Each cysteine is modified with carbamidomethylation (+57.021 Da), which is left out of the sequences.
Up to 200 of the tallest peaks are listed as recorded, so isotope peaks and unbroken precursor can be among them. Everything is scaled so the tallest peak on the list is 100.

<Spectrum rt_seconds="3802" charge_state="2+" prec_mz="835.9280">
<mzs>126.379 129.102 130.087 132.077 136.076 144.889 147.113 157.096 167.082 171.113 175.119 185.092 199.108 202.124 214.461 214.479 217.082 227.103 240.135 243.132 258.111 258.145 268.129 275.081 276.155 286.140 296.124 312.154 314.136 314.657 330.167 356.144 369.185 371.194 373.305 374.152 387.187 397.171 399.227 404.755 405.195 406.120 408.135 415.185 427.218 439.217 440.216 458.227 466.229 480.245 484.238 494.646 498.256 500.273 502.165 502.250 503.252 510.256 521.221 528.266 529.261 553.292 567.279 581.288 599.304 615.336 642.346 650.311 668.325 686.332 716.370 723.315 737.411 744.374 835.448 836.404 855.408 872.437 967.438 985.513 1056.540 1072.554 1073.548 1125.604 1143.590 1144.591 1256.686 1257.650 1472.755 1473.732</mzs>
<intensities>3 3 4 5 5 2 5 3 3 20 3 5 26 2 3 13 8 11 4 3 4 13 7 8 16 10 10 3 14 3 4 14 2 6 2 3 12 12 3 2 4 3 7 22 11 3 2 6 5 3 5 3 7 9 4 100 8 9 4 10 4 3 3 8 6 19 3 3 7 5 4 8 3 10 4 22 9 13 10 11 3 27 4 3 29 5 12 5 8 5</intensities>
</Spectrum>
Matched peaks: 147.11 y1; 276.16 y2; 405.20 y3; 502.25 y4; 615.34 y5; 744.37 y6; 872.44 y7; 985.51 y8; 1072.55 y9; 1143.59 y10; 1256.69 y11; 1472.76 y13; 199.11 b2; 286.14 b3; 415.19 b4; 528.27 b5; 599.30 b6; 686.33 b7; 129.10 y1-H2O; 130.09 y1-NH3; 387.19 y3-H2O; 484.24 y4-H2O; 855.41 y7-NH3; 268.13 b3-H2O; 397.17 b4-H2O; 510.26 b5-H2O; 581.29 b6-H2O; 668.33 b7-H2O; 171.11 a2; 258.15 a3; 500.27 a5; 157.10 int(PS-CO); 167.08 int(PS-H2O); 185.09 int(PS); 217.08 int(SE); 227.10 int(PE); 243.13 int(EL); 258.11 int(QE); 296.12 int(PSE-H2O); 312.15 int(SEL-H2O); 314.14 int(PSE); 330.17 int(SEL); 356.14 int(PEE); 371.19 int(IQE); 427.22 int(PSEL); 458.23 int(SIQE); 498.26 int(PSELA); 503.25 y4 isotope; 1073.55 y9 isotope; 1144.59 y10 isotope
Possible identities:
* TPSELASIQELPEEK (99%)
Modified residues: none; Share of listed intensity explained: 76%; Bonds covered: 13 of 14; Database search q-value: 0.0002; Observed mass: 1669.841 Da

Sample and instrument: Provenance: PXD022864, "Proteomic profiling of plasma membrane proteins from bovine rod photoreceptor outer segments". Species listed for the study: Bos taurus and Mus musculus. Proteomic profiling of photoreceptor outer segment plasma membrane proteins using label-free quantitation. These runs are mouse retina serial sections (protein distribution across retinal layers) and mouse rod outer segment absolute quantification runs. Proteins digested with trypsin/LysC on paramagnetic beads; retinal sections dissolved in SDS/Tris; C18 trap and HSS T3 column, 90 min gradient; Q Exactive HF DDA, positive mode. The protease used was trypsin. How were the spectra acquired? On Q Exactive HF, using HCD.